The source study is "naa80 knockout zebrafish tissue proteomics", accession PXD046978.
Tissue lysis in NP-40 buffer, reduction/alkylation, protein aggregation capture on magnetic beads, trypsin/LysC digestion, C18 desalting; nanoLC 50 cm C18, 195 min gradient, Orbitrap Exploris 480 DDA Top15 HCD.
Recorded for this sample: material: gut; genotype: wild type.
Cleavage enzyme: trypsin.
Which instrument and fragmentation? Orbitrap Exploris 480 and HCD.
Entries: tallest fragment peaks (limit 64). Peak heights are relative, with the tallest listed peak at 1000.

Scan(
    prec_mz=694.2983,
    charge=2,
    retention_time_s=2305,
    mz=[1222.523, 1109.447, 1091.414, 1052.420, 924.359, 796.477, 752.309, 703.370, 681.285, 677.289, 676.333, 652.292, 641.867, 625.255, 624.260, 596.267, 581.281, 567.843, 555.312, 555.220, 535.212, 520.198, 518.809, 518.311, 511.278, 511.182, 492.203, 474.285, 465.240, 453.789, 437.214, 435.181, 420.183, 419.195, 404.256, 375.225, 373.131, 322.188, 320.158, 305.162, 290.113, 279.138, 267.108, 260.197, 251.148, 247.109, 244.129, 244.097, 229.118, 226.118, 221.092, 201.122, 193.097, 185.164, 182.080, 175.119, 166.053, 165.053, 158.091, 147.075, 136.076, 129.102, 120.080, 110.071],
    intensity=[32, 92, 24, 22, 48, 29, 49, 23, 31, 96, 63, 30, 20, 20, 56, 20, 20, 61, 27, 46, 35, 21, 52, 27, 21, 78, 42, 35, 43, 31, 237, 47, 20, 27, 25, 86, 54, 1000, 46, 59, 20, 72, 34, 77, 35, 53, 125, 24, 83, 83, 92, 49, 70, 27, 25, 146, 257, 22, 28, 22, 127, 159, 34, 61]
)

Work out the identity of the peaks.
[(166.053, "y(1)"), (279.138, "y(2)"), (267.108, "b(2)"), (511.182, "b(4)"), (624.260, "b(5)"), (681.285, "b(6)"), (752.309, "b(7)"), (924.359, "b(9)"), (1052.420, "b(10)"), (1109.447, "b(11)"), (555.220, "b(11)++"), (1222.523, "b(12)"), (596.267, "a(5)"), (110.071, "Imm-H")]

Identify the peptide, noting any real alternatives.
HEEDIGAGDQGLM[Oxidation]
Reliability: 99%

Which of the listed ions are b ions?
b2, b4, b5, b6, b7, b9, b10, b11 and b12.

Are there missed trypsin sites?
Missed cleavages: none.